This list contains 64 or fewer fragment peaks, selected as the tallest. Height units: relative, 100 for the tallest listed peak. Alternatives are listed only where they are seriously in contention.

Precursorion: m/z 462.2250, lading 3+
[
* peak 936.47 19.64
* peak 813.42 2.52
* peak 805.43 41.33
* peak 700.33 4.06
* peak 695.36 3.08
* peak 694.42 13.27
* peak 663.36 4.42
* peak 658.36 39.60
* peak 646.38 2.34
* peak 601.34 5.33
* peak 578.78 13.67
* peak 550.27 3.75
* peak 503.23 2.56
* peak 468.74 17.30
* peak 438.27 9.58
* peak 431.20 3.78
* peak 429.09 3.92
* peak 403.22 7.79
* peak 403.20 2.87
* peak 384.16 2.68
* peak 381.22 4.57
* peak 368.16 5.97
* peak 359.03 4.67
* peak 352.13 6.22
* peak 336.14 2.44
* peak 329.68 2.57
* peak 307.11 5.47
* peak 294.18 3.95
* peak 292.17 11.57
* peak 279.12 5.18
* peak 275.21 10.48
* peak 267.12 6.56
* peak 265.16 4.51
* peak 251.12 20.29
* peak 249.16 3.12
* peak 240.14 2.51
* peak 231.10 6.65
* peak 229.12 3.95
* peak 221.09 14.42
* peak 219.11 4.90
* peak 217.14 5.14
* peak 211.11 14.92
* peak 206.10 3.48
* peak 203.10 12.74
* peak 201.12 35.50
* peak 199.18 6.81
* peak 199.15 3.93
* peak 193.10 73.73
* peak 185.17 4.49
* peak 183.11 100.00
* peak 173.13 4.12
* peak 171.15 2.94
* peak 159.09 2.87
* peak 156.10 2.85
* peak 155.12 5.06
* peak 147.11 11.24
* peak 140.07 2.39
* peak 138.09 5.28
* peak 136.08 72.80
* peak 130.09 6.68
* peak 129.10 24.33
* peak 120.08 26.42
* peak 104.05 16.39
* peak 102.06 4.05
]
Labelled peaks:
y1: 147.11
y2: 275.21
y3: 438.27
y4: 601.34
y5: 658.36
y5 2+: 329.68
y6: 805.43
y6 2+: 403.22
y7: 936.47
y7 2+: 468.74
y8 2+: 550.27
y9 2+: 578.78
b2: 229.12
y1-H2O: 129.10
y1-NH3: 130.09
b2-H2O: 211.11
b4-H2O: 431.20
a1: 102.06
a2: 201.12
internal GY-CO: 193.10
internal GY: 221.09
internal MF-CO: 251.12
internal MF: 279.12
internal YK: 292.17
internal MFG: 336.14
internal GYM: 352.13
internal FGY: 368.16
internal GYY: 384.16
imm. M: 104.05
imm. F: 120.08
imm. Y: 136.08
Ranking:
1. EVGYMFGYYKK (0.99)
Modified residues: none
Monoisotopic mass: 1383.6533 Da
Cleavages seen: 9 of 10
Observed mass: 1383.653 Da

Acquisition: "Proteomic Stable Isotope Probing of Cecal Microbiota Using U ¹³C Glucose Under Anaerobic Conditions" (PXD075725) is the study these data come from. Proteins extracted from anaerobic cultures, FASP trypsin digestion (30 kDa filters), desalted; 1 µg peptides on XSelect CSH C18 nanoLC, 90 min gradient, Orbitrap Fusion DDA, HCD MS2 at 30,000 resolution, 5 m/z isolation window. Experimental condition: organism: mouse cecal microbiota; treatment: 100% U-13C glucose labelling; medium: deoxygenated M9 medium with 0.3 g/L sodium thioglycolate; setting: anaerobic incubation. Enzyme: trypsin. Spectra from Orbitrap Fusion Lumos, fragmentation method HCD.